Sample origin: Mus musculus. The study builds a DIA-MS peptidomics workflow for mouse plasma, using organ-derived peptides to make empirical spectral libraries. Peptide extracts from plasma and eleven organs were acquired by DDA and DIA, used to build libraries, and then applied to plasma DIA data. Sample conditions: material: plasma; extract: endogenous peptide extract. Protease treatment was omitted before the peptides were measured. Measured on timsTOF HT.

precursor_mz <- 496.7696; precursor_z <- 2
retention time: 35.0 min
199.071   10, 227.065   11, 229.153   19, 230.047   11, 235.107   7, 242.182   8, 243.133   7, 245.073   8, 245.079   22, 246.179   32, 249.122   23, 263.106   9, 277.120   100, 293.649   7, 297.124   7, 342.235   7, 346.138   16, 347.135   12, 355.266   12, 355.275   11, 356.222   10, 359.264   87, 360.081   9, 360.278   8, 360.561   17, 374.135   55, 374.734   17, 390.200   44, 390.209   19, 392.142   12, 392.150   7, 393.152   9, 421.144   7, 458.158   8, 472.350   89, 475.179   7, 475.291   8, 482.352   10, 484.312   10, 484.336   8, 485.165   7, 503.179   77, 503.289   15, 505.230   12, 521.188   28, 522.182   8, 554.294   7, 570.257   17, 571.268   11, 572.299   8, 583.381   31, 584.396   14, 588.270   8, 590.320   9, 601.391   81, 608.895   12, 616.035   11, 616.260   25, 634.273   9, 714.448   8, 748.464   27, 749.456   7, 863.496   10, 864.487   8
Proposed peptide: EDFEILKV (prob. 50%); alternatively EDFEIIKV (prob. 50%)
Measured neutral mass: 991.525 Da
Fragment annotation under the best match:
b2-18: 227.065
y2-17: 229.153
internal EI: 243.133
b2: 245.079
y2: 246.179
internal FE-28: 249.122
internal FE: 277.120
y3-17: 342.235
y3: 359.264
b3-18: 374.135
y6(2+): 374.734
internal FEI: 390.200
b3: 392.142
y4: 472.350
internal EILK: 484.312
b4-18: 503.179
internal FEIL: 503.289
internal DFEI: 505.230
b4: 521.188
y5-18: 583.381
y5: 601.391
b5-18: 616.260
b5: 634.273
y6: 748.464
y7: 863.496